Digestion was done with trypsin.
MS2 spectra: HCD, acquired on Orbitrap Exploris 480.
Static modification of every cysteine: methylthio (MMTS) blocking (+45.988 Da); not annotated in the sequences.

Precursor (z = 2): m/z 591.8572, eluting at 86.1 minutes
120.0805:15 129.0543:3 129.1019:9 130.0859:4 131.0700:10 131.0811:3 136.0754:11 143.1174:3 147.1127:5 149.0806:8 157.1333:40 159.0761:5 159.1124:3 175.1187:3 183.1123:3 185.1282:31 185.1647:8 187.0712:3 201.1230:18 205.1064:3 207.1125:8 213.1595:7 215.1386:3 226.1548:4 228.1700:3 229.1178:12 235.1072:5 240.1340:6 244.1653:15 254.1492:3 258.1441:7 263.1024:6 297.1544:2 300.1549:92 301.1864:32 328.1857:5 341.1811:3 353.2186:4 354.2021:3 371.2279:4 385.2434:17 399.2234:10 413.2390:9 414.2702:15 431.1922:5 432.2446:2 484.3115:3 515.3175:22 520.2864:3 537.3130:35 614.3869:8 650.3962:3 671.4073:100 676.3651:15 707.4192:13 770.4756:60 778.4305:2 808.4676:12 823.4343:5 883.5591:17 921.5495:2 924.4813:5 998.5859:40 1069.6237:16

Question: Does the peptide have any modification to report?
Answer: None to report.

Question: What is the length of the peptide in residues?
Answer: A total of 12 residues.

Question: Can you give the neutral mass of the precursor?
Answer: 1181.700 Da, found by subtracting 1.00728 from the m/z and multiplying the difference by 2.

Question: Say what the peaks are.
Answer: 147.1127 = y1 +K, 244.1653 = y2 +P, 301.1864 = y3 +G, 414.2702 = y4 +L, 515.3175 = y5 +T, 614.3869 = y6 +V, 671.4073 = y7 +G, 770.4756 = y8 +V, 883.5591 = y9 +L, 998.5859 = y10 +D, 1069.6237 = y11 +A, 185.1282 = b2 +LA, 300.1549 = b3 +D, 413.2390 = b4 +L, 129.1019 = y1-H2O, 130.0859 = y1-NH3, 226.1548 = y2-H2O, 157.1333 = a2, 385.2434 = a4, 159.0761 = internal AD-CO, 183.1123 = internal VT-H2O, 185.1647 = internal LV-CO, 187.0712 = internal AD, 201.1230 = internal VT, 213.1595 = internal LV, 215.1386 = internal TL, 229.1178 = internal DL, 240.1340 = internal GVT-H2O, 258.1441 = internal GVT, 328.1857 = internal DLV, 371.2279 = internal GVTL, 399.2234 = internal ADLV

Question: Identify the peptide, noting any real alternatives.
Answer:
#1 LADLVGVTLGPK: very strong

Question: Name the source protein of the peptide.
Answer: RuBisCO large subunit-binding protein subunit beta, chloroplastic (AXG93_3040s1370, A0A176VZV5), residues 91 to 102.